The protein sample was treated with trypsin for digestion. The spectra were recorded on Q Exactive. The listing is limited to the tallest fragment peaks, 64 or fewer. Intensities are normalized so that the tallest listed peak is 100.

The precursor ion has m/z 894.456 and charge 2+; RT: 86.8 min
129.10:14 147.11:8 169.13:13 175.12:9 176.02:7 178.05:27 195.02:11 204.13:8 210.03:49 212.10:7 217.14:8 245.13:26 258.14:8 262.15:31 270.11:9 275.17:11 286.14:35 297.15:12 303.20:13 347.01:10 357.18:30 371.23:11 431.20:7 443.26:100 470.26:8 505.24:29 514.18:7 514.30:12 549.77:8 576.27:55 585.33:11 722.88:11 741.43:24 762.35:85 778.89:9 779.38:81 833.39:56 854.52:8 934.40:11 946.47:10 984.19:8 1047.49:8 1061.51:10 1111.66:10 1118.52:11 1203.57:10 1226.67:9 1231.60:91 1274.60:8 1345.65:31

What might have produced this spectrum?
LMADMDKELGVAAPAQK (near certain, 99%)

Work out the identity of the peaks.
443.26 (y_4); 1345.65 (b_13); 245.13 (b_2); 741.43 (y_8); 129.10 (y_1-H2O); 297.15 (int. PAQ); 514.30 (y_5); 585.33 (y_6); 275.17 (y_2); 934.40 (b_8); 371.23 (int. KEL); 1203.57 (b_11); 1226.67 (y_12); 258.14 (y_2-NH3); 217.14 (a_2); 1047.49 (b_9); 1274.60 (b_12); 854.52 (y_9); 147.11 (y_1); 431.20 (b_4)

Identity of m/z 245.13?
That's b_2 at m/z 245.13, in other words the first 2 residues (LM), charge 1+.

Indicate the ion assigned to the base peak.
The ion at m/z 443.26 is y_4, corresponding to the last 4 residues (PAQK), charge 1+.

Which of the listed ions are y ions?
y1, y2, y4, y5, y6, y8, y9 and y12.

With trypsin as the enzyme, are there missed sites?
Missed cleavages: 1; C-terminal to K7.